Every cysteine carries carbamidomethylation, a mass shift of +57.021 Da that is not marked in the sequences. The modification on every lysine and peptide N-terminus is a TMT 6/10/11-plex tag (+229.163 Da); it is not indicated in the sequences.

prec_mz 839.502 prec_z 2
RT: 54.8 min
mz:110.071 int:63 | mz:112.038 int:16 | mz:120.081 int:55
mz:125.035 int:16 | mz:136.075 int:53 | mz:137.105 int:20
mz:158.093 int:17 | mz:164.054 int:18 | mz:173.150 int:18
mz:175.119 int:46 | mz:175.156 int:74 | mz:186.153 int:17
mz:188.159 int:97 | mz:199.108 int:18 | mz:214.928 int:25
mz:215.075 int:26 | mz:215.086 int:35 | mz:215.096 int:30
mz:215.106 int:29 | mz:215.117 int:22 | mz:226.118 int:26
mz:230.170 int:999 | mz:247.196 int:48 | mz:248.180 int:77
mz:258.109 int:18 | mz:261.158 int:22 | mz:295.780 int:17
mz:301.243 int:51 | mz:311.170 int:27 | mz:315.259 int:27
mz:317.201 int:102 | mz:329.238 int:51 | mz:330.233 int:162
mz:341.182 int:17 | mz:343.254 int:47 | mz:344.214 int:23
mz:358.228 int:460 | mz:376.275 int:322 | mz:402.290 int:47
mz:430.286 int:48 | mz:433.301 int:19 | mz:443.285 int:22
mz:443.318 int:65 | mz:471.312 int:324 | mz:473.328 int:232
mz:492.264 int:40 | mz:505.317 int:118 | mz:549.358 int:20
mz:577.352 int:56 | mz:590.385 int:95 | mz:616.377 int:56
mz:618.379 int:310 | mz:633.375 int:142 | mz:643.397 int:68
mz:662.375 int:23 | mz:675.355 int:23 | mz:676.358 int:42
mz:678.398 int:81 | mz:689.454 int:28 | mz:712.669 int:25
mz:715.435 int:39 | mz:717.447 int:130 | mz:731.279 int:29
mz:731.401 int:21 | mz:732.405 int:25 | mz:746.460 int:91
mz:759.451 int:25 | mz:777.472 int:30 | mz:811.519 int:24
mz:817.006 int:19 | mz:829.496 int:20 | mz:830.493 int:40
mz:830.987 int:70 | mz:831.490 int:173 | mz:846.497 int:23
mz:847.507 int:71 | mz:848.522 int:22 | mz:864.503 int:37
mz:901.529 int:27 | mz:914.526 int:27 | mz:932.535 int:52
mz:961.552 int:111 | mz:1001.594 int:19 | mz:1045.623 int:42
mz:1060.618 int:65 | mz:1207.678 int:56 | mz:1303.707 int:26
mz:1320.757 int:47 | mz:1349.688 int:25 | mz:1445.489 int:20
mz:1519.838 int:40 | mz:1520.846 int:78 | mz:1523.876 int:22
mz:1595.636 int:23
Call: QLFVNTLQEK
How sure: very strong
Other possibilities: none found
Modifications: only the fixed ones
Molecular formula: C71[13C]8H130N16[15N]2O21
Theoretical neutral mass: 1676.9867 Da
Backbone bonds with an ion: 9 of 9
Precursor neutral mass: 1676.989 Da
Order not shown by the fragments: none
Peak labels: {"F immonium": 120.08, "cleaved tag": 230.17, "internal-QE": 258.11, "internal-LF": 261.16, "a1": 330.23, "b1": 358.23, "y1": 376.28, "a2": 443.32, "b2": 471.31, "y2": 505.32, "a3": 590.39, "b3": 618.38, "y3": 633.38, "a4": 689.45, "b4": 717.45, "y4": 746.46, "y5-18": 829.50, "precursor-18^2": 830.49, "precursor-17^2": 830.99, "b5": 831.49, "y5": 847.51, "b6-18": 914.53, "b6": 932.54, "y6": 961.55, "b7": 1045.62, "y7": 1060.62, "y8": 1207.68}

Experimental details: The sample was digested using trypsin.